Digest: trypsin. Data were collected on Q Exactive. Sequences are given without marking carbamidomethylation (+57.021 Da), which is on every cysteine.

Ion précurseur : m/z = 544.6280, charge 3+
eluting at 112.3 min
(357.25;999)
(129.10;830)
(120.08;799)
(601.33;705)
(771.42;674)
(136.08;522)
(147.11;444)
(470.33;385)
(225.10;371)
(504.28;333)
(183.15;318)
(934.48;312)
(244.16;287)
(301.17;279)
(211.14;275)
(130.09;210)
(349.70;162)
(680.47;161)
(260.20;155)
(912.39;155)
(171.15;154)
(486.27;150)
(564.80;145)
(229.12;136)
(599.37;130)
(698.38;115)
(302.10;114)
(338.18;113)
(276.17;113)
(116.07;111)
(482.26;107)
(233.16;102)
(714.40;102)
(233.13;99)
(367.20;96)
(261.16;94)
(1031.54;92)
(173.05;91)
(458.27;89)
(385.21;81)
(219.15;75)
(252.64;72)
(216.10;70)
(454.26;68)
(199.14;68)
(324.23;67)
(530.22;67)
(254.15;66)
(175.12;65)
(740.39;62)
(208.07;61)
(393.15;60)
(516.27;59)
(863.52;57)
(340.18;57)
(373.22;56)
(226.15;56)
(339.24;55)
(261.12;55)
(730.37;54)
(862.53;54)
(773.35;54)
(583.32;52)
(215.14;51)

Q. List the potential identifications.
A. FKLDPPYGDELPLK
Probability: 0.99

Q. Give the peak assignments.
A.
imm F	120.08
y1-H2O	129.10
y1-NH3	130.09
imm Y	136.08
y1	147.11
internal-GD	173.05
internal-LP-CO	183.15
internal-LP	211.14
internal-LD	229.12
internal-PY-CO	233.13
b4++	252.64
y2	260.20
internal-PY	261.12
b2	276.17
b5++	301.17
internal-GDE	302.10
internal-LPL	324.23
y3-H2O	339.24
internal-ELP	340.18
b6++	349.70
y3	357.25
internal-KLDP	454.26
y4	470.33
b4-H2O	486.27
b4	504.28
y9++	516.27
internal-PPYGD	530.22
y10++	564.80
b5-H2O	583.32
y5	599.37
b5	601.33
b6	698.38
y6	714.40
y7	771.42
y8	934.48
y9	1031.54

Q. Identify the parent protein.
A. Aconitate hydratase, mitochondrial (ACO2, A0A671U3Z9), residues 530 to 543.